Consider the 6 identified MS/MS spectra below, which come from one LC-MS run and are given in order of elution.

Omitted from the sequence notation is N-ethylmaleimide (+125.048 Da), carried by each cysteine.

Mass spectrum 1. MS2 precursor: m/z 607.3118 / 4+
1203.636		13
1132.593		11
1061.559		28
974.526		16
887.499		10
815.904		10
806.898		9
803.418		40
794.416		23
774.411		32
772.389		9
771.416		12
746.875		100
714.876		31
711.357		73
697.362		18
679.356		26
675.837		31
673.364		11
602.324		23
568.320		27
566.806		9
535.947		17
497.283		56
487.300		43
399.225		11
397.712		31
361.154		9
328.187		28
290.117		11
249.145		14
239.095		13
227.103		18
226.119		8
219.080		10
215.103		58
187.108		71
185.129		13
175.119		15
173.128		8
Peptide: EIKKDGIPM[+15.9949]LDTGESPEAPQPR with an M+2 precursor
P(correct): 90%
Formula: C103H170N28O37S; Matched intensity: 24%; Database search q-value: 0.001
Interpreted peaks:
1203.636		13 <?>
1132.593		11 <?>
1061.559		28 <?>
974.526		16 <?>
887.499		10 <?>
815.904		10 <b15^2>
806.898		9 <b15-H2O^2>
803.418		40 <?>
794.416		23 <y7>
774.411		32 <?>
772.389		9 <b14^2>
771.416		12 <?>
746.875		100 <?>
714.876		31 <?>
711.357		73 <?>
697.362		18 <y6>
679.356		26 <b12^2>
675.837		31 <?>
673.364		11 <?>
602.324		23 <?>
568.320		27 <y5>
566.806		9 <?>
535.947		17 <?>
497.283		56 <y4>
487.300		43 <?>
399.225		11 <?>
397.712		31 <y7^2>
361.154		9 <?>
328.187		28 <?>
290.117		11 <?>
249.145		14 <y4^2>
239.095		13 <?>
227.103		18 <?>
226.119		8 <?>
219.080		10 <?>
215.103		58 <?>
187.108		71 <?>
185.129		13 <?>
175.119		15 <y1>
173.128		8 <?>

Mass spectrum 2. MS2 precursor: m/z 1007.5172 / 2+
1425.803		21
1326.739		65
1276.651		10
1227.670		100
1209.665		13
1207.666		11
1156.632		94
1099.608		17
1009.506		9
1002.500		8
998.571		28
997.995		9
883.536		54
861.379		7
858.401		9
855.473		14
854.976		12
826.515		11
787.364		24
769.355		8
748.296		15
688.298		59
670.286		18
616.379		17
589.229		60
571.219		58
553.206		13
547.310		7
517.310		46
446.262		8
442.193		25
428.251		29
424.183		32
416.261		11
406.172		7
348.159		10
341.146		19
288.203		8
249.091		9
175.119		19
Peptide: [+26.0157]-EGQTM[+15.9949]VVAGTDGPIVTQIR
P(correct): 90%
Error: -0.1 ppm; Matched intensity: 84%; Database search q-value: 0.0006
Interpreted peaks:
1425.803		21 <y14>
1326.739		65 <y13>
1276.651		10 <?>
1227.670		100 <y12>
1209.665		13 <y12-H2O>
1207.666		11 <?>
1156.632		94 <y11>
1099.608		17 <y10>
1009.506		9 <?>
1002.500		8 <?>
998.571		28 <y9>
997.995		9 <?>
883.536		54 <y8>
861.379		7 <?>
858.401		9 <b8>
855.473		14 <?>
854.976		12 <?>
826.515		11 <y7>
787.364		24 <b7>
769.355		8 <b7-H2O>
748.296		15 <?>
688.298		59 <b6>
670.286		18 <b6-H2O>
616.379		17 <y5>
589.229		60 <b5>
571.219		58 <b5-H2O>
553.206		13 <?>
547.310		7 <?>
517.310		46 <y4>
446.262		8 <?>
442.193		25 <b4>
428.251		29 <?>
424.183		32 <b4-H2O>
416.261		11 <y3>
406.172		7 <?>
348.159		10 <int(TM[+15.9949]V)>
341.146		19 <b3>
288.203		8 <y2>
249.091		9 <int(TM[+15.9949])>
175.119		19 <y1>

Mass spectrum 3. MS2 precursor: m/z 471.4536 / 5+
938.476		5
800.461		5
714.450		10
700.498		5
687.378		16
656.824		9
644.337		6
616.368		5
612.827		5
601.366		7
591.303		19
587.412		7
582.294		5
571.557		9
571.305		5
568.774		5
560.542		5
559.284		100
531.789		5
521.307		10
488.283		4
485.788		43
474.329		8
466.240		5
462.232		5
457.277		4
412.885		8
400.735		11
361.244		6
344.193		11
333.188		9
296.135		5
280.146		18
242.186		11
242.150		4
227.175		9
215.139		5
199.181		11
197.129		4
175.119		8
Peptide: AGTHVLCIKDM[+15.9949]AGLLKPESAR with an M+2 precursor
P(correct): 98%
Formula: C101H171N29O31S2; Matched intensity: 67%; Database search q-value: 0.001; Protein match: Pyruvate carboxylase (Pcb, Q0E9E2); Residues: 752-772
Interpreted peaks:
938.476		5 <?>
800.461		5 <y7>
714.450		10 <?>
700.498		5 <?>
687.378		16 <y6>
656.824		9 <?>
644.337		6 <?>
616.368		5 <?>
612.827		5 <?>
601.366		7 <?>
591.303		19 <?>
587.412		7 <?>
582.294		5 <b10^2>
571.557		9 <?>
571.305		5 <?>
568.774		5 <?>
560.542		5 <?>
559.284		100 <y5>
531.789		5 <?>
521.307		10 <y10^2>
488.283		4 <?>
485.788		43 <y9^2>
474.329		8 <?>
466.240		5 <b5>
462.232		5 <y4>
457.277		4 <y8^2>
412.885		8 <?>
400.735		11 <y7^2>
361.244		6 <?>
344.193		11 <y6^2>
333.188		9 <y3>
296.135		5 <int(GTH)>
280.146		18 <y5^2>
242.186		11 <int(IK)>
242.150		4 <int(AGL)>
227.175		9 <int(LL)>
215.139		5 <?>
199.181		11 <int(LL-CO)>
197.129		4 <?>
175.119		8 <y1>

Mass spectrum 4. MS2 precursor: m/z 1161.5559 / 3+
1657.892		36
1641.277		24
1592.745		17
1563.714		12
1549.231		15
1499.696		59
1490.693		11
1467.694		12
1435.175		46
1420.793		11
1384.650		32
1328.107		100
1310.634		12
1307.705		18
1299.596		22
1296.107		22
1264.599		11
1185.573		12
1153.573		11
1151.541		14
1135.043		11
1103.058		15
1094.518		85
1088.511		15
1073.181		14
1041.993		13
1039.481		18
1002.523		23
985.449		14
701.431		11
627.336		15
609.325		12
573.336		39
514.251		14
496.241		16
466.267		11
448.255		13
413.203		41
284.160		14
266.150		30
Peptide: SLPSVETLGCTSVICSDKTGTLTTNQM[+15.9949]SVSR with an M+1 precursor
P(correct): 99%
Formula: C143H241N39O55S3; Matched intensity: 73%; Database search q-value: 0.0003; Protein match: Calcium-transporting ATPase sarcoplasmic/endoplasmic reticulum type (SERCA, P22700); Residues: 335-365
Interpreted peaks:
1657.892		36 <?>
1641.277		24 <y29^2>
1592.745		17 <y28^2>
1563.714		12 <?>
1549.231		15 <y27^2>
1499.696		59 <y26^2>
1490.693		11 <y26-H2O^2>
1467.694		12 <y26-CH4SO^2>
1435.175		46 <y25^2>
1420.793		11 <?>
1384.650		32 <y24^2>
1328.107		100 <y23^2>
1310.634		12 <y12>
1307.705		18 <?>
1299.596		22 <y22^2>
1296.107		22 <y23-CH4SO^2>
1264.599		11 <?>
1185.573		12 <y21^2>
1153.573		11 <y21-CH4SO^2>
1151.541		14 <?>
1135.043		11 <y20^2>
1103.058		15 <?>
1094.518		85 <b10-H2O>
1088.511		15 <?>
1073.181		14 <?>
1041.993		13 <y18^2>
1039.481		18 <y9>
1002.523		23 <?>
985.449		14 <y17^2>
701.431		11 <?>
627.336		15 <int(PSVETL)>
609.325		12 <?>
573.336		39 <?>
514.251		14 <int(PSVET)>
496.241		16 <?>
466.267		11 <b5-H2O>
448.255		13 <y4>
413.203		41 <int(PSVE)>
284.160		14 <int(PSV)>
266.150		30 <int(PSV-H2O)>

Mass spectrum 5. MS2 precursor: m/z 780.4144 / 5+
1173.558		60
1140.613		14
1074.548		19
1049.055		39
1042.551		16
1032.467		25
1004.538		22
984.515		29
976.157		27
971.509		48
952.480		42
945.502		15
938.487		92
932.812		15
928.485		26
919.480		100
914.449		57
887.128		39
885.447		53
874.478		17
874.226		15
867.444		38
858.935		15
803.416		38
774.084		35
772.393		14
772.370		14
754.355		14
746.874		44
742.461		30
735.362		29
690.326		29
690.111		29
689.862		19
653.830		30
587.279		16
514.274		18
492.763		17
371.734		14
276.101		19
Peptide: AGM[+15.9949]QPGLTLVVGPPGTGKTDVAVQIISNIYHNHPNQR with an M+2 precursor
P(correct): 85%
Next best: something else, probability 15%
Formula: C170H275N51O52S; Matched intensity: 51%; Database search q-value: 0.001; Protein match: RNA helicase aquarius (salsa, Q7KSN8); Residues: 825-861
Interpreted peaks:
1173.558		60 <?>
1140.613		14 <b12>
1074.548		19 <?>
1049.055		39 <?>
1042.551		16 <?>
1032.467		25 <?>
1004.538		22 <y28^3>
984.515		29 <b10>
976.157		27 <?>
971.509		48 <y27^3>
952.480		42 <?>
945.502		15 <?>
938.487		92 <y26^3>
932.812		15 <?>
928.485		26 <?>
919.480		100 <y25^3>
914.449		57 <?>
887.128		39 <y24^3>
885.447		53 <b9>
874.478		17 <?>
874.226		15 <?>
867.444		38 <y14^2>
858.935		15 <y14-NH3^2>
803.416		38 <y13^2>
774.084		35 <?>
772.393		14 <?>
772.370		14 <b8>
754.355		14 <b8-H2O>
746.874		44 <y12^2>
742.461		30 <?>
735.362		29 <?>
690.326		29 <y11^2>
690.111		29 <?>
689.862		19 <?>
653.830		30 <?>
587.279		16 <?>
514.274		18 <y4>
492.763		17 <?>
371.734		14 <?>
276.101		19 <b3>

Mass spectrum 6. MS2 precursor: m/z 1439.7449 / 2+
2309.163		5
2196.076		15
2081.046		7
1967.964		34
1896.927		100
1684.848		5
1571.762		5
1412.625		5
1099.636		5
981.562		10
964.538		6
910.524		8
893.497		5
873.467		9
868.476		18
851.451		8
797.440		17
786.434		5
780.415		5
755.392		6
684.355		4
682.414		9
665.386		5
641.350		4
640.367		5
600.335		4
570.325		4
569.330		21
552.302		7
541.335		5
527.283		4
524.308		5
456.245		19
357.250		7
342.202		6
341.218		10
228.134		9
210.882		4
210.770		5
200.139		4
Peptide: NLIDLIDLAPDLCEDLLSSVDQPLK with an M+1 precursor
P(correct): 99%
Formula: C127H209N29O44S; Matched intensity: 83%; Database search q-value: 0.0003; Protein match: F-actin-capping protein subunit beta (cpb, P48603); Residues: 24-48
Interpreted peaks:
2309.163		5 <y20>
2196.076		15 <y19>
2081.046		7 <y18>
1967.964		34 <y17>
1896.927		100 <y16>
1684.848		5 <y14>
1571.762		5 <y13>
1412.625		5 <?>
1099.636		5 <y10>
981.562		10 <b9>
964.538		6 <b9-NH3>
910.524		8 <b8>
893.497		5 <b8-NH3>
873.467		9 <y8>
868.476		18 <?>
851.451		8 <?>
797.440		17 <b7>
786.434		5 <y7>
780.415		5 <b7-NH3>
755.392		6 <?>
684.355		4 <?>
682.414		9 <b6>
665.386		5 <b6-NH3>
641.350		4 <?>
640.367		5 <?>
600.335		4 <y5>
570.325		4 <?>
569.330		21 <b5>
552.302		7 <b5-NH3>
541.335		5 <a5>
527.283		4 <?>
524.308		5 <?>
456.245		19 <b4>
357.250		7 <y3>
342.202		6 <int(LID)>
341.218		10 <b3>
228.134		9 <b2>
210.882		4 <?>
210.770		5 <?>
200.139		4 <a2>

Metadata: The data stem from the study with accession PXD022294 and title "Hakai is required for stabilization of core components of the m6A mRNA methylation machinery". Material from Drosophila melanogaster was analysed. Conditions of this sample: strain: S2R+; material: cells; genotype: control knockdown (lacZ dsRNA). Cleaved with trypsin. Spectra were acquired by HCD fragmentation; the instrument was Q Exactive Plus.